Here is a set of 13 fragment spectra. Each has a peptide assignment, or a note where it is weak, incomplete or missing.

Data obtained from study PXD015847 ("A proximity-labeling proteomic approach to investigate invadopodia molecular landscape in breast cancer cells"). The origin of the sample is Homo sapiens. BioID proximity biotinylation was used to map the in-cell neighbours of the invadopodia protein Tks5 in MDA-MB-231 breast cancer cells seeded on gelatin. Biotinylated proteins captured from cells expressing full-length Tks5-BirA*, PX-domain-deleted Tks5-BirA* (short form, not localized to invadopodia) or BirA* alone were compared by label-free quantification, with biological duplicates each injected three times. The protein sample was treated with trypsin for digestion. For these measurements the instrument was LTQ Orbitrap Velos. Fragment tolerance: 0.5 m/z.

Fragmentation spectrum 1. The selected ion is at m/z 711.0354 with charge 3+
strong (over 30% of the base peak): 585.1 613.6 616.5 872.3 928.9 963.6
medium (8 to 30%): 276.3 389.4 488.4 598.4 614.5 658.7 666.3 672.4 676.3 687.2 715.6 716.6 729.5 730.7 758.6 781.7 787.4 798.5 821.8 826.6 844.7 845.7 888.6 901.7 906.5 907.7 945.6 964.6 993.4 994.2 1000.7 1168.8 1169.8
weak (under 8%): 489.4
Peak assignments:
y2 276.3
y3 389.4
y4 488.4
y6 715.6
y7 844.7
y9 1000.7
y11 1168.8
y11++ 585.1
y12++ 658.7
b6 729.5
b8 963.6
b16++ 872.3
b17++ 928.9
b18++ 993.4
y7-H2O 826.6
b7-H2O 798.5
b8-H2O 945.6
b5-H2O or y5-H2O 598.4
b5 or y5 616.5
b14++ or y14++ 758.6
y4 M+1 489.4
y6 M+1 716.6
y7 M+1 845.7
b8 M+1 964.6
y11 M+1 1169.8
Match: VQDSE[Carbamidomethyl]ISFPAGVEVQVLEK (25%); else [Carbamidomethyl]-VQDSEISFPAGVEVQVLEK (20%); else VQD[Carbamidomethyl]SEISFPAGVEVQVLEK (20%); else something unlisted (35%)
The fragments leave the site open.

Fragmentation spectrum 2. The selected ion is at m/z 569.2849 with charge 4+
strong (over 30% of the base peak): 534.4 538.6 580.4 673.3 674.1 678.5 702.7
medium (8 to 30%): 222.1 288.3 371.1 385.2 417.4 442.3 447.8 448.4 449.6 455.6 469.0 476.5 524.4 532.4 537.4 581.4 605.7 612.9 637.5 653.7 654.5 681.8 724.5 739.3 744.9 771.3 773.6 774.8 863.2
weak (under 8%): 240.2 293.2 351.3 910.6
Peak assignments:
y2 288.3
y3 417.4
y4 580.4
y6++ 447.8
y8++ 605.7
y9++ 653.7
y10++ 702.7
y11++ 771.3
y13++ 863.2
y15+++ 673.3
b2-H2O 240.2
b9-H2O++ 524.4
b11-H2O++ 681.8
b12-H2O++ 774.8
y4 M+1 581.4
Match: EKYELAHPPE[Carbamidomethyl]EWKYELR (25%); else EKYELAHPPEE[Carbamidomethyl]WKYELR (25%); else EKYELAH[Carbamidomethyl]PPEEWKYELR (15%); else EKYELAHPPEEWK[Carbamidomethyl]YELR (5%); else something unlisted (30%)
The fragments leave the site open.

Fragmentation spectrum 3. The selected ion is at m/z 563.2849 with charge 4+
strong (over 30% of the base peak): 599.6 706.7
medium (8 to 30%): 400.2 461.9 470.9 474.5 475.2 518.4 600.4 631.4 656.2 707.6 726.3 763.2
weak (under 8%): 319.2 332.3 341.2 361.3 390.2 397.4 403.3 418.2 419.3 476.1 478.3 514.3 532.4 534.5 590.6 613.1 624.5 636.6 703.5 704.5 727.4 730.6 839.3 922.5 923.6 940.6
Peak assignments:
y6 730.6
y11++ 599.6
y12++ 656.2
y13++ 706.7
y14++ 763.2
b6 726.3
b7 839.3
b8++ 470.9
b8-H2O 922.5
b8-H2O++ 461.9
b9-H3PO4++ 478.3
b9-H2O++ 518.4
b4-H3PO4 or y11+++ 400.2
b6 M+1 727.4
b8-H2O M+1 923.6
Match: RSS[Phospho]SDLITLPATTPPC[Carbamidomethyl]PTKK (30%); else RS[Phospho]SSDLITLPATTPPC[Carbamidomethyl]PTKK (30%); else RSSS[Phospho]DLITLPATTPPC[Carbamidomethyl]PTKK (25%); else something unlisted (15%)
The fragments leave the site open.
From protein: SH3 and PX domain-containing protein 2A (SH3PXD2A, Q5TCZ1)
Protein positions: 817-836

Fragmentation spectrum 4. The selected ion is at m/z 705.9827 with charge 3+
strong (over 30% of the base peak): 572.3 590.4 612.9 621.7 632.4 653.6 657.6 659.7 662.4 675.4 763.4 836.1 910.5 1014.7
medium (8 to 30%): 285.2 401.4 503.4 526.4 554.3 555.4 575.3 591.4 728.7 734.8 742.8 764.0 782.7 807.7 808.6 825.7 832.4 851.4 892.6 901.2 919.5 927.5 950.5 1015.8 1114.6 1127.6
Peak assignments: nothing assigned
Match: unidentified

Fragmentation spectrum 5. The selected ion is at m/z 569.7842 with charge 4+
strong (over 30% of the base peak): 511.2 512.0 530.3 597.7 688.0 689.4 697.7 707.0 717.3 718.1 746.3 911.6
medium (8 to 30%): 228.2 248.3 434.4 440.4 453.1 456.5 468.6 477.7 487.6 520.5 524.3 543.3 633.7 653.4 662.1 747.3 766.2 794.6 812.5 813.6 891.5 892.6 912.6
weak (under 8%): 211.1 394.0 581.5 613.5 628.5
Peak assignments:
y5 613.5
y11++ 597.7
y12++ 662.1
y13++ 697.7
y14++ 746.3
y15++ 794.6
y15+++ 530.3
y19+++ 688.0
y20+++ 707.0
b7 689.4
b8++ 394.0
b10++ 477.7
Match: ASGDKETPPAEGEGHEAPIAK[Carbamidomethyl]K (10%); else ASGDKETPPAEGEGHE[Carbamidomethyl]APIAKK (10%); else ASGDKETPPAEGEGH[Carbamidomethyl]EAPIAKK (5%); else ASGDKETPPAEGE[Carbamidomethyl]GHEAPIAKK (5%); else something unlisted (70%)
The fragments leave the site open.

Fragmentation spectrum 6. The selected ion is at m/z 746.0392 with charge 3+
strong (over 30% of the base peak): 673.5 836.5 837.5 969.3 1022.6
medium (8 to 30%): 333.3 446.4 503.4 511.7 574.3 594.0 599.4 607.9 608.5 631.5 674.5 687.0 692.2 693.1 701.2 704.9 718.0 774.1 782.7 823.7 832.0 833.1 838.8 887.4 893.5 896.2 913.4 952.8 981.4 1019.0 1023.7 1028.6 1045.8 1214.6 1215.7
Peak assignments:
y3 333.3
y4 446.4
y5 574.3
y6 673.5
y7 836.5
y8 1022.6
y16++ 969.3
y17++ 1019.0
b10 1028.6
b11 1214.6
b11++ 607.9
b12++ 701.2
b13++ 782.7
b14++ 832.0
b15++ 896.2
b16++ 952.8
b17++ 981.4
b18++ 1045.8
y6 M+1 674.5
y7 M+1 837.5
y8 M+1 1023.7
b11 M+1 1215.7
Match: AEVID[Carbamidomethyl]KNSGGWWYVQIGEK (40%); else AEVIDK[Carbamidomethyl]NSGGWWYVQIGEK (25%); else AE[Carbamidomethyl]VIDKNSGGWWYVQIGEK (5%); else something unlisted (30%)
The fragments leave the site open.

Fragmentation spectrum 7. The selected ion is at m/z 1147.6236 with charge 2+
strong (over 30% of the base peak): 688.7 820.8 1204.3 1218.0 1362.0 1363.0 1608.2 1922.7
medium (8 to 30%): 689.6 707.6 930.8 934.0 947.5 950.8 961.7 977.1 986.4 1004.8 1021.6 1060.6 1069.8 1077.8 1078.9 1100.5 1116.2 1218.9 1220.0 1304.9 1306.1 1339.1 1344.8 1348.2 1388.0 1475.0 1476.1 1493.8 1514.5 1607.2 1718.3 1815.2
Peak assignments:
y6 688.7
y8 930.8
y9 1077.8
y11 1304.9
y12 1362.0
y13 1475.0
b7 707.6
b8 820.8
b9 934.0
b12 1218.0
b15 1607.2
b14-H2O 1476.1
y9 M+1 1078.9
b12 M+1 1218.9
y11 M+1 1306.1
y12 M+1 1363.0
Match: [Delta:H(2)C(2)]-NLAGPVEIIGNIM[Oxidation]EISNLLNK (40%); else something unlisted (60%)

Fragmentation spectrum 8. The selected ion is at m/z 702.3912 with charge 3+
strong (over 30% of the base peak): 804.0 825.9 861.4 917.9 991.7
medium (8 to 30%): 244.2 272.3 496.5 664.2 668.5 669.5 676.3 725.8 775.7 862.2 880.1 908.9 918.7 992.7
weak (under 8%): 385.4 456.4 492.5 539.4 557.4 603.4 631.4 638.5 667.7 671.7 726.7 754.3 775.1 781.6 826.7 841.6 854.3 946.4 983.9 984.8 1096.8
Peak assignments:
y6 668.5
y7 781.6
y9 991.7
y9++ 496.5
y11++ 603.4
y13++ 725.8
y14++ 775.1
y15++ 825.9
y16++ 861.4
y17++ 917.9
b2 272.3
b3 385.4
b4 456.4
b5 557.4
b5-H2O 539.4
b6-H2O 638.5
b9-H2O++ 492.5
b10-H2O 1096.8
a2 244.2
y17-H2O++ or y17-NH3++ 908.9
y6 M+1 669.5
y9 M+1 992.7
Match: [Carbamidomethyl]-TLLATVDETIPLLPASTHR (65%); else something unlisted (35%)

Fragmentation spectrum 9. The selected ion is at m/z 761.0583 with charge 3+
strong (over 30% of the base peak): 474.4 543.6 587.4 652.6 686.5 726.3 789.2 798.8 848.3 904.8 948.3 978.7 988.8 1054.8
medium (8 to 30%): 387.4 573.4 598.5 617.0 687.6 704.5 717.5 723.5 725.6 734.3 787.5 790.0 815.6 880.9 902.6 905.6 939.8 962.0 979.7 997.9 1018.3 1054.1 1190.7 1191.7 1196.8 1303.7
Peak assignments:
y3 387.4
y4 474.4
y5 587.4
y6 686.5
y7 815.6
y8 978.7
b4 573.4
b6 787.5
b7 902.6
b9 1190.7
b10 1303.7
b10++ 652.6
b11++ 734.3
b13++ 848.3
b14++ 904.8
b15++ 948.3
b16++ 997.9
b17++ 1054.1
y13++ or b12++ 798.8
y6 M+1 687.6
y8 M+1 979.7
b9 M+1 1191.7
Match: [Delta:H(2)C(2)]-DRFQLTDC[Carbamidomethyl]QIYEVLSVIR (75%); else something unlisted (25%)

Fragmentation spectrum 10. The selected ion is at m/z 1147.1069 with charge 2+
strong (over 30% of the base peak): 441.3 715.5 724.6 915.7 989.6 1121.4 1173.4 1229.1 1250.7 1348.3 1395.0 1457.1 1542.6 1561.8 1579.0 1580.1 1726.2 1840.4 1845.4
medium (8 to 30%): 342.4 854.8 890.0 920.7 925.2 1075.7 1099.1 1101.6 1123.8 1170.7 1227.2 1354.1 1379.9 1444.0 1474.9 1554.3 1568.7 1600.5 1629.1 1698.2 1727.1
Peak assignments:
y11 1123.8
y14 1395.0
y16 1579.0
y17 1726.2
b3 342.4
b6 715.5
b11 1170.7
y17-H2O++ 854.8
y16 M+1 1580.1
y17 M+1 1727.1
Match: [Acetyl]-LGELLFPSSLAGETLGSFSGLR (40%); else something unlisted (60%)

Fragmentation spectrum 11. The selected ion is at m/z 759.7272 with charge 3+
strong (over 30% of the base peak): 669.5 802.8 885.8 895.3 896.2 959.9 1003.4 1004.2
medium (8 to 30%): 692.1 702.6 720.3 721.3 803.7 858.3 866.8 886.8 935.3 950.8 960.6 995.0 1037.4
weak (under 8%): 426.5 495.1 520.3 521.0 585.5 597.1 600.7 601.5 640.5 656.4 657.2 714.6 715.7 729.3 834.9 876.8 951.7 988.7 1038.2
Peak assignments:
y5 585.5
y6 714.6
y7++ 426.5
y8 988.7
y10++ 600.7
y13++ 802.8
y14++ 866.8
y15++ 895.3
y17++ 1003.4
y17+++ 669.5
y18+++ 702.6
y12-H2O++ 720.3
b17++ or y16++ 959.9
Match: DGVSEGQFQQ[Deamidated]VLHHELLAIR (35%); else DGVSEGQFQ[Deamidated]QVLHHELLAIR (30%); else DGVSEGQ[Deamidated]FQQVLHHELLAIR (25%)
The fragments leave the site open.
From protein: Protein argonaute-2 (AGO2, Q9UKV8)
Protein positions: 669-688

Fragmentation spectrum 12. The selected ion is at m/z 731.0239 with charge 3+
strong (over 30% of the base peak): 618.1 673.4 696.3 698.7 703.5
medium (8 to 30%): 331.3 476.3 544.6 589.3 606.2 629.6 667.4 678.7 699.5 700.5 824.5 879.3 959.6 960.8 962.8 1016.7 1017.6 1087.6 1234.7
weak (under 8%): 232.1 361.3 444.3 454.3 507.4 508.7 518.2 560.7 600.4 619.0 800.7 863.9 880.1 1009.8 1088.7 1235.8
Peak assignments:
y3 454.3
y6 824.5
b4 507.4
b5 606.2
b5-NH3 589.3
b6-H2O 703.5
Match: HIQQVDC[Carbamidomethyl]SGNDLEQLH[Carbamidomethyl]IK (30%); else something unlisted (70%)

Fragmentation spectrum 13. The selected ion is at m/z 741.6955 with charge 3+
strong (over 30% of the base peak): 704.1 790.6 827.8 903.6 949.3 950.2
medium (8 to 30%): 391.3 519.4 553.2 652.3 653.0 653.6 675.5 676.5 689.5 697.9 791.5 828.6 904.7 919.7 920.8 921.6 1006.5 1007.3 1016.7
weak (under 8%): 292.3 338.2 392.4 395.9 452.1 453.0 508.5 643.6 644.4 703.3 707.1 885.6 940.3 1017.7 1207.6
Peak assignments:
y3 391.3
y4 519.4
y6 675.5
y6++ 338.2
y7 790.6
y7++ 395.9
y8 903.6
y9 1016.7
y11++ 653.0
y13++ 827.8
y14++ 920.8
y15++ 949.3
y16++ 1006.5
y17+++ 704.1
b9 1207.6
y8-H2O 885.6
y15-H2O++ 940.3
b5-NH3 553.2
y3 M+1 392.4
y6 M+1 676.5
y7 M+1 791.5
y8 M+1 904.7
y9 M+1 1017.7
Match: NPN[Deamidated]GWWYC[Carbamidomethyl]QILDGVKPFK (65%); else NPNGWWYC[Carbamidomethyl]Q[Deamidated]ILDGVKPFK (15%); else something unlisted (20%)
The fragments leave the site open.